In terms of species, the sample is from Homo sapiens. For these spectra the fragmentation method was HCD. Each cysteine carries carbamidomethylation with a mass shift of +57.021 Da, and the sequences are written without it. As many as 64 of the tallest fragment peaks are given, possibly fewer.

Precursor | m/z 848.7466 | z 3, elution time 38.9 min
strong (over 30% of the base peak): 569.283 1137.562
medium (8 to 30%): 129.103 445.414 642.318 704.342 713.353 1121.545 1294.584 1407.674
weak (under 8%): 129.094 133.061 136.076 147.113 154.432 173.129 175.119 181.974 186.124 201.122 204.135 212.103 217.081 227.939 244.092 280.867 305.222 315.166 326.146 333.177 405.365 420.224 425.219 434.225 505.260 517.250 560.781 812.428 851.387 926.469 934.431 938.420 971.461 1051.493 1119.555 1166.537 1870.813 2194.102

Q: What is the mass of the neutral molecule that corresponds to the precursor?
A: With 1.00728 as the proton mass, (m/z − 1.00728) × 3 = 2543.218 Da.

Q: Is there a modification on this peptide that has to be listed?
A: No, nothing to report.

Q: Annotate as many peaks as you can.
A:
129.10: y1-H2O
136.08: imm Y
147.11: y1
173.13: SL-CO internal
186.12: y2-H2O
201.12: SL internal
204.14: y2
212.10: PN internal
217.08: SE internal
244.09: DQ internal
315.17: y3-H2O
326.15: PNN internal
333.18: y3
420.22: b3
434.23: y4
505.26: y5
517.25: b9-H2O++
560.78: y11-NH3++
569.28: y11++
642.32: y6
704.34: b12++
713.35: y7
812.43: y8
851.39: b7
926.47: y9
938.42: b8
1051.49: b9
1119.56: y11-H2O
1137.56: y11
1166.54: b10
1294.58: b11
1407.67: b12

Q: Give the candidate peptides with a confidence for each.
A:
  KQYSQSESLDQIPNNVAHATEGK [99%]